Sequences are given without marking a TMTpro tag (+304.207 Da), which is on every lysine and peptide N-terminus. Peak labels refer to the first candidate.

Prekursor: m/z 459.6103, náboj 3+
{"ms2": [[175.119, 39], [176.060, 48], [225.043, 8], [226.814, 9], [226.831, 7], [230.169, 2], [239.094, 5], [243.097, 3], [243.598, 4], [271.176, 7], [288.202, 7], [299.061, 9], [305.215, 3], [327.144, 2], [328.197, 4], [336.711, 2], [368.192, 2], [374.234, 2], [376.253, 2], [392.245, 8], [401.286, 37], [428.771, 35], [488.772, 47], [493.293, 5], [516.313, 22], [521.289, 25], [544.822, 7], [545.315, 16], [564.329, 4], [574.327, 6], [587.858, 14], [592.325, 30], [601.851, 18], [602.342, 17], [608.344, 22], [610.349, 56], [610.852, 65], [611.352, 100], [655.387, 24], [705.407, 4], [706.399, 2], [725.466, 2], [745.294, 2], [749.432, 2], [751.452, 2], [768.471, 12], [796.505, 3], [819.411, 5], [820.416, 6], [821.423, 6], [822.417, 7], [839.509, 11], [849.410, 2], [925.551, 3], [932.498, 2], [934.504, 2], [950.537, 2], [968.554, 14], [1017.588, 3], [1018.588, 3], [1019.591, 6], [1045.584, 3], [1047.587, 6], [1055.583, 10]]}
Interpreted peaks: {"y(1)": 175.119, "y(2)": 288.202, "y(3)": 401.286, "y(4)": 516.313, "y(5)++": 336.711, "y(7)++": 428.771, "y(8)++": 493.293, "b(1)": 392.245, "b(2)": 521.289, "b(3)": 592.325, "b(4)": 705.407, "b(6)++": 488.772, "b(7)++": 545.315, "b(8)++": 601.851, "y(2)-NH3": 271.176, "y(5)-NH3": 655.387, "y(5)-NH3++": 328.197, "y(6)-NH3": 768.471, "y(7)-NH3": 839.509, "y(8)-NH3": 968.554, "a(3)": 564.329, "intact tag": 305.215}
Candidate: SEAIRDILR
Assignment confidence: high, 99%
Modified residues: only the fixed ones
Elemental formula: C53[13C]7H106N16[15N]2O18
Explained intensity: 44%
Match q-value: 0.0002

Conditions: The sample was digested using trypsin. For these measurements the instrument was Orbitrap Fusion Lumos.